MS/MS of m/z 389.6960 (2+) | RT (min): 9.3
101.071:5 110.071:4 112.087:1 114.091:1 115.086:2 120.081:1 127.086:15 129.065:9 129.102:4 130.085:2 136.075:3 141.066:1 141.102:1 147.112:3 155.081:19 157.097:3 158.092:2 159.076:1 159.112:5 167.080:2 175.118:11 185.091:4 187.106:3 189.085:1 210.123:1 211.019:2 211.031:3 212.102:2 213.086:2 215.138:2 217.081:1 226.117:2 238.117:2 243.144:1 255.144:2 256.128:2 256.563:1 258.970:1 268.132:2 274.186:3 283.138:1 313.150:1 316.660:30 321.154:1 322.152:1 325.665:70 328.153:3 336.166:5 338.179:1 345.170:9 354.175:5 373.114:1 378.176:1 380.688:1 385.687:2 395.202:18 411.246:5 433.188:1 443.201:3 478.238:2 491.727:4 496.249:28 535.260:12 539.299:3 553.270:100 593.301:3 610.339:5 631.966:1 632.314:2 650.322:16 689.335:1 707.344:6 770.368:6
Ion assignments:
m/z 175.118: y1 +R
m/z 338.179: y2 +Y
m/z 395.202: y3 +G
m/z 496.249: y4 +T
m/z 553.270: y5 +G
m/z 650.322: y6 +P
m/z 325.665: y6(2+)
m/z 707.344: y7 +G
m/z 354.175: y7(2+)
m/z 129.065: b2 +AG
m/z 226.117: b3 +P
m/z 283.138: b4 +G
m/z 158.092: y1-NH3
m/z 321.154: y2-NH3
m/z 378.176: y3-NH3
m/z 478.238: y4-H2O
m/z 535.260: y5-H2O
m/z 268.132: y5-H2O(2+)
m/z 632.314: y6-H2O
m/z 316.660: y6-H2O(2+)
m/z 689.335: y7-H2O
m/z 345.170: y7-H2O(2+)
m/z 101.071: a2
m/z 255.144: a4
m/z 380.688: precursor-H2O(2+)
m/z 127.086: internal GP-CO
m/z 141.066: internal GT-H2O
m/z 155.081: internal GP
m/z 159.076: internal GT
m/z 212.102: internal GPG
m/z 238.117: internal PGT-H2O
m/z 256.128: internal PGT
m/z 313.150: internal GPGT
m/z 112.087: imm R-NH3
m/z 136.075: imm Y
Candidate: AGPGTGYR
Certainty: 99%
PTMs: none | Formula: C33H51N11O11 | Theoretical neutral mass: 777.3770 Da | Precursor mass error: +0.6 ppm | Backbone bonds with an ion: 7 of 7 | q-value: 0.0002 | Protein match: Lysosome-associated membrane glycoprotein 5 (LOC116291686, A0A6P8HQ03) | Position in protein: 428-435 | Residues whose order the peaks leave open: none

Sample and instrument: The material is from Actinia fragacea. Recorded for this sample: extract: SDT buffer protein extract, trypsin digest. Proteolysis: trypsin. The instrument was Q Exactive HF.